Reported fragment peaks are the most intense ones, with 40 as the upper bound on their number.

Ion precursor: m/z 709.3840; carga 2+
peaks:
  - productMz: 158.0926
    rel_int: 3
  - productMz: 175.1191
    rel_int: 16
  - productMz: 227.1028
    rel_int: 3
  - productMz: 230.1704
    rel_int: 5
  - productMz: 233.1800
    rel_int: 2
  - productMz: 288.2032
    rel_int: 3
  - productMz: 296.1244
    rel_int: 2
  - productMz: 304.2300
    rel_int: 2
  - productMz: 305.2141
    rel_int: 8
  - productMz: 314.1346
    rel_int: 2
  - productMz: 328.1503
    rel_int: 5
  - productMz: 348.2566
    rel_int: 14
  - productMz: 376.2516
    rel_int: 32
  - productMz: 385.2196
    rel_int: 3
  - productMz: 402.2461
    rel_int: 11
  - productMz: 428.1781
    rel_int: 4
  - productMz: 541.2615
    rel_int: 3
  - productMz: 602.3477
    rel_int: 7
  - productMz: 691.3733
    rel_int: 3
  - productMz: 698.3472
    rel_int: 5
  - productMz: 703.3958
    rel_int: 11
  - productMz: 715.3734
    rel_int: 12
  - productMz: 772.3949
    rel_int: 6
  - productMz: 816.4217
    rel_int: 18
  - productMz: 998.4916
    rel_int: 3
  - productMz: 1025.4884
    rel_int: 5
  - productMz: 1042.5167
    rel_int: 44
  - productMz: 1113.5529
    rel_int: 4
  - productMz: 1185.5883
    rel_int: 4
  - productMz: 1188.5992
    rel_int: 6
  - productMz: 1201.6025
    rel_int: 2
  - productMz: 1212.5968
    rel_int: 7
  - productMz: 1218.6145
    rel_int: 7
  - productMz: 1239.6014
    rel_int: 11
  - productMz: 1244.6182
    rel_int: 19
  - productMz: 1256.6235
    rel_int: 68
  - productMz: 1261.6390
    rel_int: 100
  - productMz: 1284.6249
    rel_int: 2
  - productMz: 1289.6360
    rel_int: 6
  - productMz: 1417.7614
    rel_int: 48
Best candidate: [+304.2071]-APETPSENLR
Estimated probability: 99%
Molecular formula: C54[13C]7H101N15[15N]2O21; Calculated mass: 1416.7533 Da; Share of listed intensity explained: 50%; From protein: Myosin light chain kinase 3 (MYLK3, Q32MK0)
Fragment annotation:
y1-NH3 158.0926
y1 175.1191
y2 288.2032
int. PSE-H2O 296.1244
intact tag 305.2141
int. PSE 314.1346
int. PET 328.1503
a1 348.2566
b1 376.2516
y3-NH3 385.2196
y3 402.2461
int. PSEN 428.1781
int. PSENL 541.2615
b3 602.3477
y6-NH3 698.3472
b4 703.3958
y6 715.3734
y7 816.4217
y9-NH3 1025.4884
y9 1042.5167
p 1417.7614

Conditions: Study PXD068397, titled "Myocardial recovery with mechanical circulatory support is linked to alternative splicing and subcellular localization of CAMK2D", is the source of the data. Sample from Homo sapiens. The study seeks molecular signatures of myocardial recovery (reverse remodeling) after left ventricular assist device support in heart failure. Paired pre- and post-LVAD myocardial samples from responders and non-responders, plus non-failing control hearts, were profiled by RNA-seq and TMT proteomics and phosphoproteomics, with follow-up in rodent cardiomyocytes and engineered heart tissues. Proteins were proteolysed with trypsin. MS/MS acquired on Q Exactive HF-X. These are deconvoluted peaks, so an ion of higher charge, the precursor included, can appear at its 1+ m/z.